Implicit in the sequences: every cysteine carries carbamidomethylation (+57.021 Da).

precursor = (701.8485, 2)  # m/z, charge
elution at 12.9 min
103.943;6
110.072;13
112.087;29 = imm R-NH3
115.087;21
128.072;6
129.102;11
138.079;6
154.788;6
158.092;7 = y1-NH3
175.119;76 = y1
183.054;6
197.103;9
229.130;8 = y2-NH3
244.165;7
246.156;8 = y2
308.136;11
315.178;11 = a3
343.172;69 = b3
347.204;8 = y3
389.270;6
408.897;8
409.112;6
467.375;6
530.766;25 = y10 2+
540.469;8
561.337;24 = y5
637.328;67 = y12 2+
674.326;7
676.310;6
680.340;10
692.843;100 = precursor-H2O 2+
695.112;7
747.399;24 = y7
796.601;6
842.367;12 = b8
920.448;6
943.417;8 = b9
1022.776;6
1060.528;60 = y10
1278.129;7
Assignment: EGRPSEGETLTAR
Probability: 99%
Modified residues: none
Formula: C56H95N19O23
Share of listed intensity explained: 74%
Backbone bonds with an ion: 8 of 12
Neutral mass: 1401.682 Da
Residues whose order the peaks leave open: G2-R3, P4-E6, G7-E8

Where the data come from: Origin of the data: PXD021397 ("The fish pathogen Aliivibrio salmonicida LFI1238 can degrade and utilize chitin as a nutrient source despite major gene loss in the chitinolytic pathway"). Taxonomy: Aliivibrio salmonicida LFI1238. Sample details: strain: LFI1238; medium: minimal medium with 1% beta-chitin as sole carbon source; time: mid-exponential phase. Digestion enzyme: trypsin. Spectra were recorded on Q Exactive using HCD fragmentation.